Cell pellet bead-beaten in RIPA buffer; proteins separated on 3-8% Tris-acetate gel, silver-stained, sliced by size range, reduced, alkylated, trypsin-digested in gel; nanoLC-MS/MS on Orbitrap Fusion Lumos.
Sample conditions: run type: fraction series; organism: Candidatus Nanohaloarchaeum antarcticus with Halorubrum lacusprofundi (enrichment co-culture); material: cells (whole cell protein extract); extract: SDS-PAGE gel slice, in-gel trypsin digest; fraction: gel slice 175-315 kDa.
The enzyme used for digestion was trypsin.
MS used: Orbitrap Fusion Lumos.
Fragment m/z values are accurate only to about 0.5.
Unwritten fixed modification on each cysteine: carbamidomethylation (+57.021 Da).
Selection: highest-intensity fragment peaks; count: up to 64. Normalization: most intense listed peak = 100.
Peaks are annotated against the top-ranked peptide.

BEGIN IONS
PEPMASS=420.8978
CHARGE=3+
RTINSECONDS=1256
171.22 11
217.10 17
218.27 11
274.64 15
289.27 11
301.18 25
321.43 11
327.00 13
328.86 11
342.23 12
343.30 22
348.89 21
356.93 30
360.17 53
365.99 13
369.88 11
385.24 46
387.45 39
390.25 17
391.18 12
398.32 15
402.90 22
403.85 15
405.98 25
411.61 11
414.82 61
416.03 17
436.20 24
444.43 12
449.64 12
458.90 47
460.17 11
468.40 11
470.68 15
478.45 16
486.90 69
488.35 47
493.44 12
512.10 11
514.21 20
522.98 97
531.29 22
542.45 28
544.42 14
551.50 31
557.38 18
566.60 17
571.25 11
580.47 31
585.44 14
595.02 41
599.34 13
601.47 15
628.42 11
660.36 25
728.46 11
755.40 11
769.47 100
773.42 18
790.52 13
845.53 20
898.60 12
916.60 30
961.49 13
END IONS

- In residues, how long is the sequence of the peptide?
  Residue count: 12.

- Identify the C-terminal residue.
  Lysine (K)

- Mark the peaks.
  289.27 y3+
360.17 y4+
488.35 y5+
601.47 y6+
365.99 y7++
845.53 y8+
916.60 y9+
458.90 y9++
522.98 y10++
580.47 y11++
217.10 b2+
531.29 b5+
660.36 b6+
773.42 b7+
486.90 b9++
342.23 y4-H2O+
755.40 b7-H2O+
301.18 y6++ or b8+++
387.45 b7++ or y11+++

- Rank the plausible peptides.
  #1 TDKADELKAAAK	firm

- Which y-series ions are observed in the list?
  y3, y4, y5, y6, y7, y8, y9, y10 and y11.

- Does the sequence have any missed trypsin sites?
  The enzyme failed to cut after K3 and K8, giving a count of 2.

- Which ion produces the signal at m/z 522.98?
  Ion: y10++. m/z: 522.98. Corresponds to the last 10 residues (KADELKAAAK), charge 2+.

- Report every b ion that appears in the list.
  b2, b5, b6, b7 and b9.